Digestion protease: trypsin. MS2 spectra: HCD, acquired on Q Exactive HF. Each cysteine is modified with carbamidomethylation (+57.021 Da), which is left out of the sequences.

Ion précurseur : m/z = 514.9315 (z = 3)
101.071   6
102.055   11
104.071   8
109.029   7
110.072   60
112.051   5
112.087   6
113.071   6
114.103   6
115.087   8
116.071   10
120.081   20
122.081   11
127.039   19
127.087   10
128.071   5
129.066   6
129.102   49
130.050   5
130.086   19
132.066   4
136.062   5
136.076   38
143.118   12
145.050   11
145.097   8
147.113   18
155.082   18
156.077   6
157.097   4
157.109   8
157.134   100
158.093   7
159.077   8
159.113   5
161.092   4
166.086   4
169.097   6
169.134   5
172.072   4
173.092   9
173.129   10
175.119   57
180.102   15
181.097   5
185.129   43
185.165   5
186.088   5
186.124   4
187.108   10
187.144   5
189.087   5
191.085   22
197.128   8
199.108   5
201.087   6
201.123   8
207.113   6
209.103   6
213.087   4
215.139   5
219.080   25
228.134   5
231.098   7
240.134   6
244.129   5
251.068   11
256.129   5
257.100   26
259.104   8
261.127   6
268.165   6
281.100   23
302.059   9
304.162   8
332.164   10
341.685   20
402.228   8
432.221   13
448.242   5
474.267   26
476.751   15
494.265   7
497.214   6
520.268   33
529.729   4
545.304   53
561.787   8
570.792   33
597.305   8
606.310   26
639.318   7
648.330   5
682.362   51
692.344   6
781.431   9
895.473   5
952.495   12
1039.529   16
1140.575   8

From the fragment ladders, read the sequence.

The neutral mass calculated from the precursor m/z 514.9315 and charge 3+ is 1541.773 Da.

Reading the y ions from the C-terminus, with water plus a proton (19.018) as the start:
y1 175.119: +156.101 = R
y2 304.162: +129.043 = E
y4 474.267: +170.105 = a gap consistent with A + V, or G + L/I
y5 545.304: +71.037 = A
y6 682.362: +137.058 = H
y7 781.431: +99.069 = V
y8 895.473: +114.042 = N
y9 952.495: +57.022 = G
y10 1039.529: +87.034 = S
y11 1140.575: +101.046 = T
Remaining mass between the last y ion and MH+: 402.20 = a gap, not read here

From the N-terminus, the b series, with one proton (1.007) as its origin:
b2 185.129: +184.122 = a gap consistent with A + L/I
b3 332.164: +147.035 = M(+15.99)

b 332.164 plus y 1140.575 differs from the neutral mass plus two protons by 71.05 = A

These singly charged ions give only part of the sequence: [gap 184.122]M(ox)ATSGNVHA[gap 170.105]ER.

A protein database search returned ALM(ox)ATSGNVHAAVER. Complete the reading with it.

AL accounts for the 184.122 gap (calc. 184.121).
AV accounts for the 170.105 gap (calc. 170.106).
Calculated mass 1541.762 Da; observed 1541.773 Da.

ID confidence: almost certain
Interpreted peaks: y1 175.119, y2 304.162, y4 474.267, y5 545.304, y6 682.362, y6^2+ 341.685, y7 781.431, y8 895.473, y8^2+ 448.242, y9 952.495, y9^2+ 476.751, y10 1039.529, y10^2+ 520.268, y11 1140.575, y11^2+ 570.792, y12^2+ 606.310, b2 185.129, b3 332.164, y1-H2O 157.109, y1-NH3 158.093, y11-H2O^2+ 561.787, y12-H2O^2+ 597.305, b3-CH4SO 268.165, a2 157.134, int. AT-CO 145.097, int. AT-H2O 155.082, int. TS-CO 161.092, int. GN 172.072, int. AT 173.092, int. TS 189.087, int. M(ox)A-CO 191.085, int. HA 209.103, int. M(ox)A 219.080, int. SGN 259.104, int. LM(ox) 261.127, Imm-E 102.055, Imm-H 110.072, Imm-R-NH3 112.087